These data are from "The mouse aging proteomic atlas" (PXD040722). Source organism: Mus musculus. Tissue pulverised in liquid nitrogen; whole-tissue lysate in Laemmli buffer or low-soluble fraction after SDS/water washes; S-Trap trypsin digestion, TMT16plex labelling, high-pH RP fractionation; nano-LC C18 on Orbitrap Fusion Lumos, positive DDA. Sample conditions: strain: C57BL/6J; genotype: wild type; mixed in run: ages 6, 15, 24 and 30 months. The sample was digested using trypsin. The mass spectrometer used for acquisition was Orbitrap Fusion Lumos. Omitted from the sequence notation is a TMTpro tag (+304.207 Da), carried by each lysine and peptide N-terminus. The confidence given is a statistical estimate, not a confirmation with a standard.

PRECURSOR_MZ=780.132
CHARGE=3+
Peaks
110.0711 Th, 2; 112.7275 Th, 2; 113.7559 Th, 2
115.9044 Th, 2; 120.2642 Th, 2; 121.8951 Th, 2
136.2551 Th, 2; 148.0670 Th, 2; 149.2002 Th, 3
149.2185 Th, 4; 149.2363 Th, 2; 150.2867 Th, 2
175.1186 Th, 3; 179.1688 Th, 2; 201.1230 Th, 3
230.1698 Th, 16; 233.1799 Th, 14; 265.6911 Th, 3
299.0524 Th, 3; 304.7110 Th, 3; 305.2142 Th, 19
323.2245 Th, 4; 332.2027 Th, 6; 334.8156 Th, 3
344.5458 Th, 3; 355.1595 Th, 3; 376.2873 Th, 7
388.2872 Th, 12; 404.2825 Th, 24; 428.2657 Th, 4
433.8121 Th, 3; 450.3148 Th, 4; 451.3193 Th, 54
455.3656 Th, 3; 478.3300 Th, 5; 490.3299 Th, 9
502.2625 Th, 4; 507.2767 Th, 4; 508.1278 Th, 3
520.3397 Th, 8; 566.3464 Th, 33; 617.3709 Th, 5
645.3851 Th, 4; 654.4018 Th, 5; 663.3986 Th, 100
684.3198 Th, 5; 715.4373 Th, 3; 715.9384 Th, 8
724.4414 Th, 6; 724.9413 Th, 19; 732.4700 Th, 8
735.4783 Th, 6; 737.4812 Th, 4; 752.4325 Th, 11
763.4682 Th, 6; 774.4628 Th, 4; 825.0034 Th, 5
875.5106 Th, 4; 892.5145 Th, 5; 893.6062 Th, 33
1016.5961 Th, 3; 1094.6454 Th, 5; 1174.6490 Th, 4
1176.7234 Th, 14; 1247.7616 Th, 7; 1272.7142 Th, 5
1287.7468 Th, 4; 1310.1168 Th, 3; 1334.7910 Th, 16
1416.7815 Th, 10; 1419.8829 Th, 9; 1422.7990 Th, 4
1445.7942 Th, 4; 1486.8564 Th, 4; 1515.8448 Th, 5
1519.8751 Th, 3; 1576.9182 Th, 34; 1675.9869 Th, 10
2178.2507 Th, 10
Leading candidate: VGKPGEASIEVPDK
Confidence: 99%
Modified residues: only the fixed ones; Molecular formula: C86[13C]21H179N19[15N]6O31; Theoretical neutral mass: 2337.3725 Da; Cleavages seen: 10 of 13; Protein match: Periaxin (Prx, O55103); Protein positions: 764-777; Protein's organism: Mus musculus; Residues whose order the peaks leave open: G2-K3, P4-E6
Identified fragments: y3 (663.3986), y1 (451.3193), b10 (1576.9182), b3 (893.6062), y2 (566.3464), b1 (404.2825), tag ion (305.2142), b8 (1334.7910), b6 (1176.7234), b11 (1675.9869), internal-GK (490.3299), a1 (376.2873), b7 (1247.7616), b9²⁺ (724.4414), y3²⁺ (332.2027), y3-H2O (645.3851), precursor-NH3³⁺ (774.4628), b9-H2O²⁺ (715.4373), internal-PGEA (355.1595), internal-SI (201.1230)